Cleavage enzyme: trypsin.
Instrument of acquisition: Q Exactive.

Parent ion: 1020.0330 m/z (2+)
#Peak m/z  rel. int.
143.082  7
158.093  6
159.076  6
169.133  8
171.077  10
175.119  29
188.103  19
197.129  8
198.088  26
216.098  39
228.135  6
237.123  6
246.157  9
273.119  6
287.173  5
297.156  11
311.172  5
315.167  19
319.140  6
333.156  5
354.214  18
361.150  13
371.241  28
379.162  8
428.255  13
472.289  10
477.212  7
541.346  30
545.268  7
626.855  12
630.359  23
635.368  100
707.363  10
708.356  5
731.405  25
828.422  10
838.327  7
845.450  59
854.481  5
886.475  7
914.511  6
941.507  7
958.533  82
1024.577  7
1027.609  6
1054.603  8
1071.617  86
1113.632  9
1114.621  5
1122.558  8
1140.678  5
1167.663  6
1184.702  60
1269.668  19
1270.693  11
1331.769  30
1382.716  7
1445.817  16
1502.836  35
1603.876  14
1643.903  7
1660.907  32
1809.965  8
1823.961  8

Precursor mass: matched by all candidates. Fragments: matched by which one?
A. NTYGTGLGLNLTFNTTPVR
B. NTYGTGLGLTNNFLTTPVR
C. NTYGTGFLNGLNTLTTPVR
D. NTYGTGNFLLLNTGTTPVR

Answer: D

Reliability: 0.99
Assigned peaks: 175.119 is y1 | 371.241 is y3 | 472.289 is y4 | 630.359 is y6 | 731.405 is y7 | 845.450 is y8 | 958.533 is y9 | 1071.617 is y10 | 1184.702 is y11 | 1331.769 is y12 | 1445.817 is y13 | 1502.836 is y14 | 1603.876 is y15 | 1660.907 is y16 | 1823.961 is y17 | 216.098 is b2 | 379.162 is b3 | 158.093 is y1-NH3 | 354.214 is y3-NH3 | 828.422 is y8-NH3 | 941.507 is y9-NH3 | 198.088 is b2-H2O | 361.150 is b3-H2O | 188.103 is a2 | 159.076 is internal GT | 169.133 is internal PV-CO | 197.129 is internal PV | 228.135 is internal LN | 273.119 is internal TGN | 319.140 is internal GNF